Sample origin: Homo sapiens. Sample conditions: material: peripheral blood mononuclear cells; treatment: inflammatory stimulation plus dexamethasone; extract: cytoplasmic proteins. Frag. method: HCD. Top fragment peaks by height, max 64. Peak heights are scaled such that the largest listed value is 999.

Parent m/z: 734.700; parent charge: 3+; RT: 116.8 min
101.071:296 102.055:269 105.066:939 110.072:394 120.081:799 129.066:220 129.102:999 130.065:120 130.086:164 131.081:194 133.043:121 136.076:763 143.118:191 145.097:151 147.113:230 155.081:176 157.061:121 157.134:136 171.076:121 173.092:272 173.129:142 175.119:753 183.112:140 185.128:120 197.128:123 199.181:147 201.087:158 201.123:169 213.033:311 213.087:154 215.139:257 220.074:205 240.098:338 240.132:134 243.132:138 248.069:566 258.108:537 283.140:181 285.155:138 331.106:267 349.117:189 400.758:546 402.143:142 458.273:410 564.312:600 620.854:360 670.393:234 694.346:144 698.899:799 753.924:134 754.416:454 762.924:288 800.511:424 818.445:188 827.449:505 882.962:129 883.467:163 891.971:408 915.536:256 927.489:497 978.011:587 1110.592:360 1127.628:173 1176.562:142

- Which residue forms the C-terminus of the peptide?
  The residue is arginine (R).

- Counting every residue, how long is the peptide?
  It has 20 residues.

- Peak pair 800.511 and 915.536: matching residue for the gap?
  The residue matching the gap of 115.025 is aspartate (D), residue mass 115.027.

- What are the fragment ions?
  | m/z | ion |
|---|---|
| 175.12 | y1 |
| 800.51 | y7 |
| 400.76 | y7++ |
| 915.54 | y8 |
| 458.27 | y8++ |
| 564.31 | y10++ |
| 620.85 | y11++ |
| 670.39 | y12++ |
| 698.90 | y13++ |
| 762.92 | y14++ |
| 827.45 | y15++ |
| 891.97 | y16++ |
| 927.49 | y17++ |
| 978.01 | y18++ |
| 248.07 | b2 |
| 349.12 | b3 |
| 1110.59 | y10-NH3 |
| 753.92 | y14-H2O++ |
| 754.42 | y14-NH3++ |
| 818.45 | y15-H2O++ |
| 882.96 | y16-H2O++ |
| 331.11 | b3-H2O |
| 402.14 | b4-H2O |
| 220.07 | a2 |
| 145.10 | TA-CO internal |
| 155.08 | TA-H2O internal |
| 173.09 | TA internal |
| 173.13 | LS-CO internal |
| 183.11 | LS-H2O internal |
| 201.09 | AE internal |
| 201.12 | LS internal |
| 213.09 | PD internal |
| 240.10 | EQ-H2O internal |
| 258.11 | EQ internal |
| 285.16 | QGV internal |
| 101.07 | Q immonium |
| 102.06 | E immonium |
| 133.04 | C(cam) immonium |
| 883.47 | y16-H2O++ 13C |

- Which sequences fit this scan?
  SC(cam)TAEEQGVLPDDLSGVIRR - firm, 99%